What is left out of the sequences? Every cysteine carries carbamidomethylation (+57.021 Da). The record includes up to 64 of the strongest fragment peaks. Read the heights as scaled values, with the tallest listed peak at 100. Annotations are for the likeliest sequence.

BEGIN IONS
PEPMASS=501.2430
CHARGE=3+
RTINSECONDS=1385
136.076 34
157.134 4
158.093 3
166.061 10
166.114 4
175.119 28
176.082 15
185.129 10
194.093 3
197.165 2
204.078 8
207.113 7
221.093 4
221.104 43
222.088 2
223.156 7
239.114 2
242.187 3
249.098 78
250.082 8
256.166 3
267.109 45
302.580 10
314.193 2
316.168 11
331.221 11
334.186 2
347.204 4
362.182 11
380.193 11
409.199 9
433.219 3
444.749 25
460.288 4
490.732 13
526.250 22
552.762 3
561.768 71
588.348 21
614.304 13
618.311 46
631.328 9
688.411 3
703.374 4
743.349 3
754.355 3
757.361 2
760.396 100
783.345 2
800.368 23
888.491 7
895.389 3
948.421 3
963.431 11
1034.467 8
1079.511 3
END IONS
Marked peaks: 175.119 y(1), 331.221 y(2), 166.114 y(2)²⁺, 631.328 y(5), 316.168 y(5)²⁺, 409.199 y(7)²⁺, 490.732 y(8)²⁺, 526.250 y(9)²⁺, 561.768 y(10)²⁺, 618.311 y(11)²⁺, 267.109 b(2), 380.193 b(3), 158.093 y(1)-NH3, 314.193 y(2)-NH3, 614.304 y(5)-NH3, 743.349 y(6)-NH3, 800.368 y(7)-NH3, 963.431 y(8)-NH3, 1034.467 y(9)-NH3, 552.762 y(10)-H2O²⁺, 249.098 b(2)-H2O, 362.182 b(3)-H2O, 433.219 b(4)-H2O, 239.114 a(2), 157.134 internal IA-CO, 185.129 internal IA, 221.093 internal YG, 256.166 internal IAA, 136.076 imm. Y
Candidates, best first:
- EHIAAYGEGNERR (high)
Error: +0.1 ppm
Bonds covered: 8 of 12
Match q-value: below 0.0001
Residues the ladder does not order: E1-H2, G7-E8, G9-E11

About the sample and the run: Taxon: Cajanus cajan. Recorded for this sample: material: leaf. Digest: trypsin. Data acquired on Q Exactive HF.